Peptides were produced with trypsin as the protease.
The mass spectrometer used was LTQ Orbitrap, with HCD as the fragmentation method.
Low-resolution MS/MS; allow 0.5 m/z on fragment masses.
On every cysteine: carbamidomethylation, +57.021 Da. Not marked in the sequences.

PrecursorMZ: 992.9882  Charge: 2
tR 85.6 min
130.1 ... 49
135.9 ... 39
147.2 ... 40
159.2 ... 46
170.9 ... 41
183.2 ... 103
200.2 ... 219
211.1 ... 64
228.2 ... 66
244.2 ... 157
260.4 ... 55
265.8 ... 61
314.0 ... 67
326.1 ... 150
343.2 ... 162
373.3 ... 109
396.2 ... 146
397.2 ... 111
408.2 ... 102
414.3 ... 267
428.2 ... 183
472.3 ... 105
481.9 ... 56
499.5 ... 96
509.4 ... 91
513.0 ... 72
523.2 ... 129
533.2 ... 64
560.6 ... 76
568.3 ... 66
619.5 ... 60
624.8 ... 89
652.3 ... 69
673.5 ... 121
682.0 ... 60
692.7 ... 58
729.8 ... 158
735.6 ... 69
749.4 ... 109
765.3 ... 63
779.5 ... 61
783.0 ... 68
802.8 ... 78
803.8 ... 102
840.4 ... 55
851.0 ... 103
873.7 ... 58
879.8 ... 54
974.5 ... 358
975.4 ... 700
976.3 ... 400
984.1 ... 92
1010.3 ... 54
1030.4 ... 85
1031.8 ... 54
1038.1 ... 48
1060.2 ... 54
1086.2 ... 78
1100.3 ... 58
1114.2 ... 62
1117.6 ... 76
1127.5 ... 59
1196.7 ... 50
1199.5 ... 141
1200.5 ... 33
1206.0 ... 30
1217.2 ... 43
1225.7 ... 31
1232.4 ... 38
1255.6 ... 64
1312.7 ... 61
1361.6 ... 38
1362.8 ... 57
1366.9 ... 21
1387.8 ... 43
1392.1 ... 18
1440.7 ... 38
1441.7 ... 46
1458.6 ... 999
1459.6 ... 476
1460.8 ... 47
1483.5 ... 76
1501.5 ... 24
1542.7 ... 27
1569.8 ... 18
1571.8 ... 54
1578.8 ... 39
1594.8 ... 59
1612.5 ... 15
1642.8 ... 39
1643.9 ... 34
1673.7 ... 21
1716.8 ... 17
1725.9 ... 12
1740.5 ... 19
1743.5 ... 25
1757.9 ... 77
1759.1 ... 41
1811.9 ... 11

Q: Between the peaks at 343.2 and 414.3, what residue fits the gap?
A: A difference of 71.1 is observed; it matches alanine (A), residue mass 71.0.

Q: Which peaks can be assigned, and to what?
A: y1 +K at 147.2, y2 +L at 260.4, y3 +L at 373.3, y4 +V at 472.3, y9 at 1030.4, y10 +S at 1117.6, y12 +DE at 1361.6, y13 +P at 1458.6, y13++ at 729.8, y14 +L at 1571.8, y15 +A at 1642.8, y16 +D at 1757.9, b2 +QV at 228.2, b3 +D at 343.2, b4 +A at 414.3, b16 at 1725.9, y1-NH3 at 130.1, y13-H2O at 1440.7, y13-NH3 at 1441.7, b2-NH3 at 211.1, b3-NH3 at 326.1, b4-H2O at 396.2, b5-H2O at 509.4, a2 at 200.2, a8 at 840.4, prec-H2O++ at 984.1, y13 isotope at 1459.6, y15 isotope at 1643.9, y16 isotope at 1759.1

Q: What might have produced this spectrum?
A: QVDALPDESNDEAEVLLK - 99%